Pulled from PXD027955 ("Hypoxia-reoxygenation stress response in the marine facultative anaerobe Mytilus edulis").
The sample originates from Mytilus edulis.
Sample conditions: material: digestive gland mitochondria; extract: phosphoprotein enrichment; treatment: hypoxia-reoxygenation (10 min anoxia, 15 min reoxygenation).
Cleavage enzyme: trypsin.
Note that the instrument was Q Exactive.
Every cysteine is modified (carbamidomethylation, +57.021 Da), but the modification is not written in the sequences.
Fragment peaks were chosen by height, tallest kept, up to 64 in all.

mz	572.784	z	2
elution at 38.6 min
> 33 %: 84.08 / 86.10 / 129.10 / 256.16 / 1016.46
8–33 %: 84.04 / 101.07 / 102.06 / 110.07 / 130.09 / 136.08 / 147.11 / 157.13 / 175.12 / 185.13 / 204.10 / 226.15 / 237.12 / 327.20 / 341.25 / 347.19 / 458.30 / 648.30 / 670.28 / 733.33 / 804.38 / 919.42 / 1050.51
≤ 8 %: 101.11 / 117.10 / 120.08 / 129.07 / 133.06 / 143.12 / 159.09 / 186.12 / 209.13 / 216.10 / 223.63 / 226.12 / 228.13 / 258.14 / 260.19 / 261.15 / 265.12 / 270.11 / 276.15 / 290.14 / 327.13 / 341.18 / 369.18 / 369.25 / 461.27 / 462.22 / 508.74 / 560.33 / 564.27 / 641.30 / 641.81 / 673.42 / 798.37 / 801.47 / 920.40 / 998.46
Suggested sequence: KPDGVWDAEK (confidence 99%)
Modified residues: none; Theoretical neutral mass: 1143.5560 Da; Intensity explained: 51%; Bond coverage: 8 of 9; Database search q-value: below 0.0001; Protein: SELENBP1 (MEDL_16819, A0A8S3R0G6); Position in protein: 285-294; Order not fixed by the main ion series: G4-V5
Ion assignments: 84.04 -> E-H2O immonium, 84.08 -> K-NH3 immonium, 101.11 -> a1, 102.06 -> E immonium, 129.10 -> y1-H2O, 130.09 -> y1-NH3, 147.11 -> y1, 159.09 -> W immonium, 209.13 -> b2-NH3, 226.15 -> b2, 258.14 -> y2-H2O, 270.11 -> internal PDG, 276.15 -> y2, 341.18 -> b3, 347.19 -> y3, 369.18 -> internal PDGV, 462.22 -> y4, 508.74 -> y9++, 564.27 -> precursor-NH3++, 648.30 -> y5, 670.28 -> internal PDGVWD, 798.37 -> b7, 804.38 -> y7, 919.42 -> y8, 998.46 -> b9, 1016.46 -> y9